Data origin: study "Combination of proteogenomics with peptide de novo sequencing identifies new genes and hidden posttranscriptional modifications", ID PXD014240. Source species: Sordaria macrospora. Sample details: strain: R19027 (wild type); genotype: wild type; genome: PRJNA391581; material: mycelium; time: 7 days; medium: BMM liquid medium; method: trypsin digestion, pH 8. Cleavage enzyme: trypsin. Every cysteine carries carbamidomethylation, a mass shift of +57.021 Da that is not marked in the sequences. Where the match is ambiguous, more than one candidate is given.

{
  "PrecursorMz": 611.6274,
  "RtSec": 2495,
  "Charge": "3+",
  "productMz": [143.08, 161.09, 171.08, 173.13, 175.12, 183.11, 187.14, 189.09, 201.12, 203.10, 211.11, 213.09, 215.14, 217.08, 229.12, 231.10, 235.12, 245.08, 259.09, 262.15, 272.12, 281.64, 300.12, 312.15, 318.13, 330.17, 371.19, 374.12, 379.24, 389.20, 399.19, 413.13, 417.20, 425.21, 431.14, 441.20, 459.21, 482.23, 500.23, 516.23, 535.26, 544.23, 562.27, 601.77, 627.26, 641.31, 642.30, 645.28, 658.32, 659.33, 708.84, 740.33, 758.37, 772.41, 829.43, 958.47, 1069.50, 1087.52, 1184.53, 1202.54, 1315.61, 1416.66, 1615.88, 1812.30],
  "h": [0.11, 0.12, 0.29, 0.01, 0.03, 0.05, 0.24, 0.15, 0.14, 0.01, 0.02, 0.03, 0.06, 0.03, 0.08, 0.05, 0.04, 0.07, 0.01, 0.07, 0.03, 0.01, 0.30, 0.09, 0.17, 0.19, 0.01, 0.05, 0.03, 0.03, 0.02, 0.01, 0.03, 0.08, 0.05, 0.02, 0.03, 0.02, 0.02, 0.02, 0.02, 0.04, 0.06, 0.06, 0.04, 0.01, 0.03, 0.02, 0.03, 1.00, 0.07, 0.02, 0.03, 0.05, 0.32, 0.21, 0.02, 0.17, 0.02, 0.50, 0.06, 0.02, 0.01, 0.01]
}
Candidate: STEVTIDEEGLPHYSR
Probability correct: 99%
Error: +0.8 ppm | Explained intensity: 90% | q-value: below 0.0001 | Protein: tyrosinase (SMACR_01459, A0A8S8ZTB1) | Protein positions: 707-722 | Protein's organism: Sordaria macrospora | Termini: one end was not made by the enzyme | Residues whose order the peaks leave open: S1-T2
Peaks accounted for: 175.12 is y1, 262.15 is y2, 425.21 is y3, 562.27 is y4, 281.64 is y4++, 659.33 is y5, 330.17 is y5++, 772.41 is y6, 829.43 is y7, 958.47 is y8, 1087.52 is y9, 1202.54 is y10, 601.77 is y10++, 658.32 is y11++, 1416.66 is y12, 708.84 is y12++, 758.37 is y13++, 189.09 is b2, 318.13 is b3, 417.20 is b4, 641.31 is y5-H2O, 642.30 is y5-NH3, 1069.50 is y9-H2O, 535.26 is y9-H2O++, 1184.53 is y10-H2O, 171.08 is b2-H2O, 300.12 is b3-H2O, 399.19 is b4-H2O, 500.23 is b5-H2O, 161.09 is a2, 389.20 is a4, 173.13 is VT-CO internal, 183.11 is VT-H2O internal, 187.14 is TI-CO internal, 201.12 is VT internal, 203.10 is TE-CO internal, 211.11 is EV-H2O internal, 213.09 is TE-H2O internal, 215.14 is TI internal, 217.08 is DE-CO internal, 229.12 is EV internal, 231.10 is TE internal, 235.12 is PH internal, 245.08 is DE internal, 259.09 is EE internal, 374.12 is DEE internal, 431.14 is DEEG internal, 459.21 is TIDE internal